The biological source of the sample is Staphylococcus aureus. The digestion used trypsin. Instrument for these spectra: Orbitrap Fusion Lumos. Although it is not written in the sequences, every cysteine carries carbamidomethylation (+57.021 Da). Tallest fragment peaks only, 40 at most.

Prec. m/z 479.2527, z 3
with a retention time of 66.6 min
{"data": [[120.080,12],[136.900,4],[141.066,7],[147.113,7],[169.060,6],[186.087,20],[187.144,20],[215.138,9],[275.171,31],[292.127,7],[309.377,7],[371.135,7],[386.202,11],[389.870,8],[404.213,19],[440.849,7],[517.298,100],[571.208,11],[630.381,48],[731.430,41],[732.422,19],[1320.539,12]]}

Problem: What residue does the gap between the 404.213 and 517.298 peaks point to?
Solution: Subtraction gives 113.085, which matches the residue mass of leucine or isoleucine (L/I) (113.084).

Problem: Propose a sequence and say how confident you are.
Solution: {"ANFGSEVTILEGAK": 0.99}

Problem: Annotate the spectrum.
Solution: 120.080 [imm. F] | 147.113 [y1+] | 169.060 [b2-NH3+] | 186.087 [b2+] | 187.144 [int(TI-CO)] | 215.138 [int(TI)] | 275.171 [y3+] | 292.127 [int(FGS)] | 386.202 [y4-H2O+] | 404.213 [y4+] | 517.298 [y5+] | 630.381 [y6+] | 731.430 [y7+]

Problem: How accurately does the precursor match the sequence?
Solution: The error is +0.6 ppm relative to the theoretical m/z of 479.2524.

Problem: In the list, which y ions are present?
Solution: y1, y3, y4, y5, y6 and y7.

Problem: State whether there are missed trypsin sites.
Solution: No site was missed.